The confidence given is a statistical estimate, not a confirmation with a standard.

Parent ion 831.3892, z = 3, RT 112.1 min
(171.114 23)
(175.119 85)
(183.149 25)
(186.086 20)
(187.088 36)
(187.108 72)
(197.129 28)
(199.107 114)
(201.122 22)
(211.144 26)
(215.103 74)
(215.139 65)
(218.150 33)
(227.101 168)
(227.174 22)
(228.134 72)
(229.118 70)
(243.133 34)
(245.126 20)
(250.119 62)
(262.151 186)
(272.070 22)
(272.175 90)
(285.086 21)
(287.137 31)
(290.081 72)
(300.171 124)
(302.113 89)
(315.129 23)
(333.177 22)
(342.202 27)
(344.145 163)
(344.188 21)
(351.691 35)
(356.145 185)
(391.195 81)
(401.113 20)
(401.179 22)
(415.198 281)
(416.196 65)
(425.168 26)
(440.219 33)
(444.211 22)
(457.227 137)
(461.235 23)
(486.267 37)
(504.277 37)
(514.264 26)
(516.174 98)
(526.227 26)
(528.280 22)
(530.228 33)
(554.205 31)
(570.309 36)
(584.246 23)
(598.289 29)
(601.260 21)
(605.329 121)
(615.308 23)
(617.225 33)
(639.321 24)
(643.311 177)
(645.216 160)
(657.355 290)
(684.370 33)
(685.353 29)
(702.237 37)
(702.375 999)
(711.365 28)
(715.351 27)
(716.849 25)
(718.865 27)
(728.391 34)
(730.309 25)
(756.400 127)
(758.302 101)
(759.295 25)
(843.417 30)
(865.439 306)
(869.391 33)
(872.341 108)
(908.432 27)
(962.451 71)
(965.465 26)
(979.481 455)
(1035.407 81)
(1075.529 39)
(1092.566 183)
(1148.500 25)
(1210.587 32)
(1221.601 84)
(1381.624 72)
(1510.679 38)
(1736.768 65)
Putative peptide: LWDVEIPEEC(cam)ELNYPTLESR, probability 0.99
PTMs: carbamidomethylation on C10; Elemental formula: C110H166N26O38S; Precursor error: -4.8 ppm; Intensity explained: 78%; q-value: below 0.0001; Protein: Alpha-1,4 glucan phosphorylase (IGS65_001035, A0AAX1K3M9); Species: Streptococcus mutans; Observed mass: 2491.146 Da
Annotation: 171.114 int(PT-CO), 175.119 y1, 183.149 int(IP-CO), 187.108 int(DV-CO), 197.129 int(TL-H2O), 199.107 int(PT), 201.122 int(VE-CO), 211.144 int(IP), 215.103 int(DV), 215.139 int(TL), 227.101 int(PE), 228.134 int(LN), 229.118 int(VE), 243.133 int(EI), 245.126 y2-NH3, 262.151 y2, 272.070 int(EC(cam)-H2O), 272.175 a2, 290.081 int(EC(cam)), 300.171 b2, 302.113 int(WD), 342.202 int(VEI), 344.145 int(DVE), 351.691 y6++, 356.145 int(PEE), 391.195 y3, 401.179 int(WDV), 415.198 b3, 457.227 int(DVEI), 486.267 y4-H2O, 504.277 y4, 514.264 b4, 516.174 int(PEEC(cam)), 530.228 int(WDVE), 605.329 y5, 643.311 b5, 645.216 int(PEEC(cam)E), 684.370 y6-H2O, 685.353 y6-NH3, 702.375 y6, 756.400 b6, 758.302 int(PEEC(cam)EL), 865.439 y7, 962.451 y8-NH3, 979.481 y8, 1075.529 y9-NH3, 1092.566 y9, 1221.601 y10, 1381.624 y11, 1510.679 y12, 1736.768 y14

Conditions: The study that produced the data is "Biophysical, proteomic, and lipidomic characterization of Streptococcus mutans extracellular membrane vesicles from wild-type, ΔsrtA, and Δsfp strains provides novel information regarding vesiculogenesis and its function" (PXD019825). The sample was prepared from Streptococcus mutans serotype C. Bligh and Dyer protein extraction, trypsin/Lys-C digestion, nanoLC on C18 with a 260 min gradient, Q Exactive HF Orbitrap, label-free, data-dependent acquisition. Enzyme used for proteolysis: trypsin. Acquisition was done on Q Exactive HF.